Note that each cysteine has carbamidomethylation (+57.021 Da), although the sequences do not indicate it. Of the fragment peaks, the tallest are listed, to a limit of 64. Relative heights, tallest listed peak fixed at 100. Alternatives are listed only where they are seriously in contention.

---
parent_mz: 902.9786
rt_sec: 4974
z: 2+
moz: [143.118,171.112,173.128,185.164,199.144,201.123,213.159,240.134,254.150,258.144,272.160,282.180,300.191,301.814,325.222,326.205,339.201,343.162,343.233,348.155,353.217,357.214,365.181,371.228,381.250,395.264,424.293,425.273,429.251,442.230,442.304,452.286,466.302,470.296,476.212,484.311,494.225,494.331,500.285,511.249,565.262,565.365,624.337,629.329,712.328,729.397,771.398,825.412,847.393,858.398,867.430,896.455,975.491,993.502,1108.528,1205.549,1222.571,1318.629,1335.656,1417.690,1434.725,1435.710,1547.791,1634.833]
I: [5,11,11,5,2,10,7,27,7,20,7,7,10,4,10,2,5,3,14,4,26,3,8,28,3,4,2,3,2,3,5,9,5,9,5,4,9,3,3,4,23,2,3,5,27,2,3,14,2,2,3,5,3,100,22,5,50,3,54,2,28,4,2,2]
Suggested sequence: VASIVLNDPALFAEW[Dioxidation]K 90%
Modified residues: dioxidation on W15; Chemical formula: C84H129N19O25; Monoisotopic mass: 1803.9407 Da; Share of listed intensity explained: 89%; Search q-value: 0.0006; From protein: Aspartate aminotransferase (SMACR_01203, A0A8S8ZXZ0); Residues: 374-389; Protein's organism: Sordaria macrospora; Observed mass: 1803.943 Da; Order not shown by the fragments: V1-A2, W15-K16
Fragment assignments:
* 143.12 = a2
* 171.11 = b2
* 173.13 = int(SI-28)
* 185.16 = int(IV-28)
* 201.12 = int(SI)
* 213.16 = int(IV)
* 240.13 = b3-18
* 254.15 = int(ASI-18)
* 258.14 = b3
* 272.16 = int(ASI)
* 282.18 = int(PAL)
* 300.19 = int(SIV)
* 343.16 = int(LND)
* 343.23 = a4
* 348.16 = y2-17
* 353.22 = b4-18
* 365.18 = y2
* 371.23 = b4
* 429.25 = int(PALF)
* 442.23 = int(VLND)
* 442.30 = a5
* 452.29 = b5-18
* 470.30 = b5
* 476.21 = y3-18
* 494.23 = y3
* 500.29 = int(PALFA)
* 565.26 = y4
* 565.37 = b6-18
* 629.33 = int(PALFAE)
* 712.33 = y5
* 825.41 = y6
* 896.46 = y7
* 975.49 = y8-18
* 993.50 = y8
* 1108.53 = y9
* 1205.55 = y10-17
* 1222.57 = y10
* 1318.63 = y11-17
* 1335.66 = y11
* 1417.69 = y12-17
* 1434.73 = y12
* 1634.83 = y14

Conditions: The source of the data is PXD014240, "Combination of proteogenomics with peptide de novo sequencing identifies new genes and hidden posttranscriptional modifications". Sample source (organism): Sordaria macrospora. The sample: strain: R19027 (wild type); genotype: wild type; genome: PRJNA391581; material: mycelium; time: 7 days; medium: BMM liquid medium; method: trypsin digestion, pH 8. Digestion protease: trypsin.